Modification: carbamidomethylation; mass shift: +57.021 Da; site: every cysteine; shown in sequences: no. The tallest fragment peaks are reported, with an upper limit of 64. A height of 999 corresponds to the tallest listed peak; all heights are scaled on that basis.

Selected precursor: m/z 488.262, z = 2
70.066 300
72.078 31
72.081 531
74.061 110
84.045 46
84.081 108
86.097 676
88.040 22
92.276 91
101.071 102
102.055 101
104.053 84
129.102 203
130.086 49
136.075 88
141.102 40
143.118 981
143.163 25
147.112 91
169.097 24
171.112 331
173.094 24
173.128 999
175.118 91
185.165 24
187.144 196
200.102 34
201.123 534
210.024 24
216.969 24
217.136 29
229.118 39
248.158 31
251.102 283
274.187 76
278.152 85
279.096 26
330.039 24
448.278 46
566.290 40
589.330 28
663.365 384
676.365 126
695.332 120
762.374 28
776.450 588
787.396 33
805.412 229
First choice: AVESTPLMK
Reliability: 98%
Calculated monoisotopic mass: 974.5107 Da | Bond coverage: 5 of 8 | Source protein: 60S ribosomal protein L6 (RL6, B8CBR7) | Protein positions: 150-158 | Residues the ladder does not order: A1-V2, T5-L7
Fragment assignments:
* 70.066 = imm. P
* 72.081 = imm. V
* 74.061 = imm. T
* 84.045 = imm. E-H2O
* 84.081 = imm. K-NH3
* 86.097 = imm. L/I
* 102.055 = imm. E
* 104.053 = imm. M
* 129.102 = y1-H2O
* 130.086 = y1-NH3
* 143.118 = a2
* 147.112 = y1
* 171.112 = b2
* 201.123 = VE-CO internal
* 229.118 = VE internal
* 278.152 = y2
* 589.330 = y5
* 676.365 = y6
* 787.396 = y7-H2O
* 805.412 = y7

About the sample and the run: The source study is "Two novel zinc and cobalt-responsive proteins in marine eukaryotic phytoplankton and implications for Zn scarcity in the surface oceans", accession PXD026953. Log-phase biomass pooled from duplicate cultures; SDS/HEPES lysis, DTT/iodoacetamide, magnetic bead (SP3-like) cleanup, overnight trypsin digestion; reverse-phase LC-MS/MS on a Q Exactive, technical triplicate injections, spectral counting. The sample: organism: Thalassiosira pseudonana; strain: CCMP1335; material: whole cells; treatment: zinc added (no cobalt); time: log phase; medium: EDTA-buffered trace metal seawater medium. The protease used was trypsin. The spectra were recorded on Q Exactive.